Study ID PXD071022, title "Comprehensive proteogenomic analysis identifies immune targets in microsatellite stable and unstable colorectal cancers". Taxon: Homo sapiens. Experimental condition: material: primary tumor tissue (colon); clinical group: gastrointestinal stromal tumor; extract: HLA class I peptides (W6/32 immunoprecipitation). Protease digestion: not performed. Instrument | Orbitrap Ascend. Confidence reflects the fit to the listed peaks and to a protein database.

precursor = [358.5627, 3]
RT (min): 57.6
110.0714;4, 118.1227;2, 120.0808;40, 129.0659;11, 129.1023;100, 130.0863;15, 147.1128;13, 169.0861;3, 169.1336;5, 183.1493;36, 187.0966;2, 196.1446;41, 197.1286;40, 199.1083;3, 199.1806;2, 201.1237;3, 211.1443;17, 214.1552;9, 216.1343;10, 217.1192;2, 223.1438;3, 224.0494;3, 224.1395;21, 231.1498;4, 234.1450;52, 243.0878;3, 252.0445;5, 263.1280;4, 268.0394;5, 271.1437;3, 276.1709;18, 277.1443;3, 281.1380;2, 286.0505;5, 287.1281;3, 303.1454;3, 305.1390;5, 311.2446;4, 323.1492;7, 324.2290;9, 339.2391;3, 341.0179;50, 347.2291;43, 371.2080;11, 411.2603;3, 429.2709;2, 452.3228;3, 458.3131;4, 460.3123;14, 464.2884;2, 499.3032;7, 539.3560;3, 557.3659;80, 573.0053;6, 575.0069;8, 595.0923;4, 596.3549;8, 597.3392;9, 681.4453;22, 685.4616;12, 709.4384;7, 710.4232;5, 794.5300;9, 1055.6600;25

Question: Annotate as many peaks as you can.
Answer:
| m/z | ion |
|---|---|
| 147.1128 | y1 |
| 234.1450 | y2 |
| 347.2291 | y3 |
| 460.3123 | y4 |
| 557.3659 | y5 |
| 685.4616 | y6 |
| 464.2884 | b8²⁺ |
| 129.1023 | y1-H2O |
| 130.0863 | y1-NH3 |
| 216.1343 | y2-H2O |
| 217.1192 | y2-NH3 |
| 539.3560 | y5-H2O |
| 224.1395 | b2-H2O |
| 371.2080 | b3-H2O |
| 499.3032 | b4-H2O |
| 596.3549 | b5-H2O |
| 597.3392 | b5-NH3 |
| 709.4384 | b6-H2O |
| 710.4232 | b6-NH3 |
| 214.1552 | a2 |
| 183.1493 | internal-PI-CO |
| 201.1237 | internal-IS |
| 211.1443 | internal-PI |
| 276.1709 | internal-FK |
| 324.2290 | internal-PII |
| 339.2391 | internal-KPI |
| 411.2603 | internal-PIIS |
| 452.3228 | internal-KPII |
| 120.0808 | immonium F |

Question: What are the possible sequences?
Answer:
1. QIFKPIISK [99%]